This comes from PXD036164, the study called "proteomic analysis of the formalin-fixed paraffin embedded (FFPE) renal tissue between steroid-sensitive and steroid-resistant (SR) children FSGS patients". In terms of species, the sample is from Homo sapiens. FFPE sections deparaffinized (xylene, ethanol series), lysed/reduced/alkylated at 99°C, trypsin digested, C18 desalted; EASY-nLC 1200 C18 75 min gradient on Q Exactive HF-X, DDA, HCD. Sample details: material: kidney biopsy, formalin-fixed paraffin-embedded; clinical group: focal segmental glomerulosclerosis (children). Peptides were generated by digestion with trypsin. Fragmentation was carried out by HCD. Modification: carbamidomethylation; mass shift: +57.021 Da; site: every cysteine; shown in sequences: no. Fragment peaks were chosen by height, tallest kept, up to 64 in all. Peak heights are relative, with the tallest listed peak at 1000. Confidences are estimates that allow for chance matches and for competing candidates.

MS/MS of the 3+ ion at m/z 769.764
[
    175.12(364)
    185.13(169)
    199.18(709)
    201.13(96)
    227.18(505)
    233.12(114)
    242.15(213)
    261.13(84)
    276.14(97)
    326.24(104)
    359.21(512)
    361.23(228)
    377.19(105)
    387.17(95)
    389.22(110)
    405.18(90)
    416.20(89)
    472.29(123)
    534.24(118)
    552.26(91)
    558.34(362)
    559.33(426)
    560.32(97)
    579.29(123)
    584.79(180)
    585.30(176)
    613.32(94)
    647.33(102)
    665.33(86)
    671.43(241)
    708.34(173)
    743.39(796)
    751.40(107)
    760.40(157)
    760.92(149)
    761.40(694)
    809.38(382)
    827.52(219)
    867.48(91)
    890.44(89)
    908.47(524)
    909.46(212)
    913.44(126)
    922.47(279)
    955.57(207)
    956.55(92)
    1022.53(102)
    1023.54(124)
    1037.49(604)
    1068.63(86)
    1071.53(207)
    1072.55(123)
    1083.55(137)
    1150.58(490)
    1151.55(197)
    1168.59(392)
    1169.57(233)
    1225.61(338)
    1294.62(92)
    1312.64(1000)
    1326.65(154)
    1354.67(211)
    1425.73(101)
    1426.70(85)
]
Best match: LLVVDPETDEQLQK(+27.99)LGVQVR
How sure: 40%
Alternatives: anything else (60%)
Measured neutral mass: 2306.270 Da
Fragment ions:
ion	m/z
a2	199.18
b2	227.18
y1	175.12
y5	558.34
y6	671.43
y7	827.52
y8	955.57
b3	326.24
b8	867.48